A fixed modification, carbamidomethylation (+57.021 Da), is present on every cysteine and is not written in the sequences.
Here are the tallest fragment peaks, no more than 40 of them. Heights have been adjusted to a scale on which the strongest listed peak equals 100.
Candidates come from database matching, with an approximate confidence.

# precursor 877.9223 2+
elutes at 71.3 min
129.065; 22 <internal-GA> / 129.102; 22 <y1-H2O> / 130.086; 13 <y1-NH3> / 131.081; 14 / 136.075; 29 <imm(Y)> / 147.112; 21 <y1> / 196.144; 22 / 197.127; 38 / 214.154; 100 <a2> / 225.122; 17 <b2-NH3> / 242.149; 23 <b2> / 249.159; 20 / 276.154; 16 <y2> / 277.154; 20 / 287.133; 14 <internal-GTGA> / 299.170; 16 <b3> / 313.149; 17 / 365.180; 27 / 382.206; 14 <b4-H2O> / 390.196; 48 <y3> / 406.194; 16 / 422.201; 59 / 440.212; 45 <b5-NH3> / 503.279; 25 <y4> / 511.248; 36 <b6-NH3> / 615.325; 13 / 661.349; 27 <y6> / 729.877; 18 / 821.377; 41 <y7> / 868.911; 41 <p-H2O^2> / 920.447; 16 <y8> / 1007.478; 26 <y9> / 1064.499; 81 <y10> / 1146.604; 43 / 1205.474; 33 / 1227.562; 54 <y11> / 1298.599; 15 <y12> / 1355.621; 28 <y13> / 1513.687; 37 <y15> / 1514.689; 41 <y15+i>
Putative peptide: QIGTGAYGSVCSAINEK 0.99
Calculated monoisotopic mass: 1753.8305 Da
Mass error: -0.3 ppm
Bond coverage: 14 of 16
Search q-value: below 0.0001
Protein match: mitogen-activated protein kinase (mapk13, A0A671W2E9)
Protein positions: 28-44

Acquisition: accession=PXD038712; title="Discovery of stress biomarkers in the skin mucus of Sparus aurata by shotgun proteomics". Species sampled: Sparus aurata. Gilthead seabream were exposed to mild and more intense levels of different stressors (overcrowding, repeated net-handling, hypoxia) in triplicate tanks, with four fish per tank sampled. Skin mucus proteomes were profiled by shotgun proteomics to find minimally invasive stress biomarkers and stress-related pathway changes. Sample conditions: material: skin mucus; treatment: hypoxia. Enzyme used for proteolysis: trypsin. Recorded on Q Exactive.